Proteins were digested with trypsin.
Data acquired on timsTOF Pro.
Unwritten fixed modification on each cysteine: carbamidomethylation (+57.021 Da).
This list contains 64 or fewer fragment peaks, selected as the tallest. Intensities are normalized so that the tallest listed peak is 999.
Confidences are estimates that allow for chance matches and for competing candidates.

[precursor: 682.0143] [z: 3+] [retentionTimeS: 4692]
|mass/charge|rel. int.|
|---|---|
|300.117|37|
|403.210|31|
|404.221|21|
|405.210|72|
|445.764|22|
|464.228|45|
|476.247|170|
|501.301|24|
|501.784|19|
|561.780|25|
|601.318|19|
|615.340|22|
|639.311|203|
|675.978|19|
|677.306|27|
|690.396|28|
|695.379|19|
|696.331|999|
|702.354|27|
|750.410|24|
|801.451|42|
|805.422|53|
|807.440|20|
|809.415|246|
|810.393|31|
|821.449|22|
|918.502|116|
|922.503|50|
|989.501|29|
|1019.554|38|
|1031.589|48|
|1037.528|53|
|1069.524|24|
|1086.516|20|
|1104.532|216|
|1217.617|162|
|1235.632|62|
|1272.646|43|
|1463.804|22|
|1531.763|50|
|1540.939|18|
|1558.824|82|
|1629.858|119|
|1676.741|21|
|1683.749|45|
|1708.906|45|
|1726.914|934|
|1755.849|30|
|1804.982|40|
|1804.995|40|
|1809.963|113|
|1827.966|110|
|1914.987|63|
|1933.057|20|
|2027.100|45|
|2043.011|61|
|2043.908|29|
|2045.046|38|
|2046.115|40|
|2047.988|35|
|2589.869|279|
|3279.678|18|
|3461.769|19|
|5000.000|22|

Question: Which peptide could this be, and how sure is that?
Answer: ESTPAGTHLLDLIGYATER (99%)

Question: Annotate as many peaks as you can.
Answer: b3-H2O (300.12) | y3 (405.21) | int. PAGTH (464.23) | y4 (476.25) | b11(2+) (561.78) | y5 (639.31) | y6 (696.33) | y7 (809.42) | y8 (922.50) | b10-H2O (989.50) | y9 (1037.53) | b11-H2O (1104.53) | b12-H2O (1217.62) | b12 (1235.63) | y14 (1558.82) | y15 (1629.86) | y16-H2O (1708.91) | y16 (1726.91) | y17-H2O (1809.96) | y17 (1827.97) | y18 (1914.99)

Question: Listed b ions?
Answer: b11 and b12.

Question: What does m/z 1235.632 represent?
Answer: The ion b12 gives the peak at m/z 1235.632; it corresponds to the first 12 residues (ESTPAGTHLLDL), charge 1+.

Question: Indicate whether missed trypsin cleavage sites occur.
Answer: No missed cleavages.

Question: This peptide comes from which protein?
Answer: Small ribosomal subunit protein mS29 (IZO911_LOCUS36006, A0A818L9A6, Adineta steineri), residues 219 to 237; the same sequence is also encoded elsewhere (other genes: 6).